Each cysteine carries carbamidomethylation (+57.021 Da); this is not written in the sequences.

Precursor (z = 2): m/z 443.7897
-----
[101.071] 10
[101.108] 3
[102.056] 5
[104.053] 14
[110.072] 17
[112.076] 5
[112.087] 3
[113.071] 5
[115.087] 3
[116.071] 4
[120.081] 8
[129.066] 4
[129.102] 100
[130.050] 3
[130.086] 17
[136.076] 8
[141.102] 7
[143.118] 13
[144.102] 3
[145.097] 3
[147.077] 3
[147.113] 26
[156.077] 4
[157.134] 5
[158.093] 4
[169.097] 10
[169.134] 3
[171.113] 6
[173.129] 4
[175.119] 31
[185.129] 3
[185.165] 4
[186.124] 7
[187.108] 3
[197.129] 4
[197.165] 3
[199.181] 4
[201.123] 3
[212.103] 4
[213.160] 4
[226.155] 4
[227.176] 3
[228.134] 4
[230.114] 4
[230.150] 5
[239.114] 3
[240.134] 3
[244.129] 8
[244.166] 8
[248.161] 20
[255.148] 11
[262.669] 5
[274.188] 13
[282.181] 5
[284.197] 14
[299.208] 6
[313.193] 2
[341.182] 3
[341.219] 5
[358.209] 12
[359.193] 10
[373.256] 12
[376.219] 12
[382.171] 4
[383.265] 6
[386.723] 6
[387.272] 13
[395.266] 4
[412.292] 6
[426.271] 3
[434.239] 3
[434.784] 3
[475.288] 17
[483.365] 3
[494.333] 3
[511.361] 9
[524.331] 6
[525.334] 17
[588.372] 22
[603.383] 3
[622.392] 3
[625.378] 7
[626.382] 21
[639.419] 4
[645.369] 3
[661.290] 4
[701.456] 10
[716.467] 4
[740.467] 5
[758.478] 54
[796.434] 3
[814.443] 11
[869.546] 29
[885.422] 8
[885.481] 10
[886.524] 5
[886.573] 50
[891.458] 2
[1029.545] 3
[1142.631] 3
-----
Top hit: KGILVQTK
Match confidence: 0.99
Chemical formula: C40H75N11O11
Calculated mass: 885.5648 Da
Mass error: +0.1 ppm
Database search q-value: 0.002
Source protein: Histone H1.2 (H1-2, P15864)
Location: 90-97
Taxon: Mus musculus
Cleavage: one end was not made by the enzyme
Order not fixed by the main ion series: none
Ions assigned:
129.102: y(1)-H2O
758.478: y(7)
886.573: p
147.113: y(1)
588.372: y(5)
248.161: y(2)
130.086: y(1)-NH3
475.288: y(4)
284.197: internal GIL
376.219: y(3)
358.209: y(3)-H2O
701.456: y(6)
101.071: imm. Q
359.193: y(3)-NH3
169.097: b(2)-NH3
511.361: b(5)
186.124: b(2)
299.208: b(3)
383.265: internal GILV
412.292: b(4)
740.467: b(7)
341.219: internal LVQ
230.150: y(2)-H2O
282.181: b(3)-NH3
639.419: b(6)
395.266: b(4)-NH3
101.108: a(1)
483.365: a(5)
494.333: b(5)-NH3
434.784: p-H2O^2+
622.392: b(6)-NH3

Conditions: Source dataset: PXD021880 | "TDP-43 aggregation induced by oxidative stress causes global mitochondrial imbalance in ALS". The sample was taken from Mus musculus. Proteolysis was carried out with trypsin. What were the spectra measured on? Q Exactive HF. Multiply charged fragments may be listed at their singly charged m/z, since the data were charge-deconvoluted.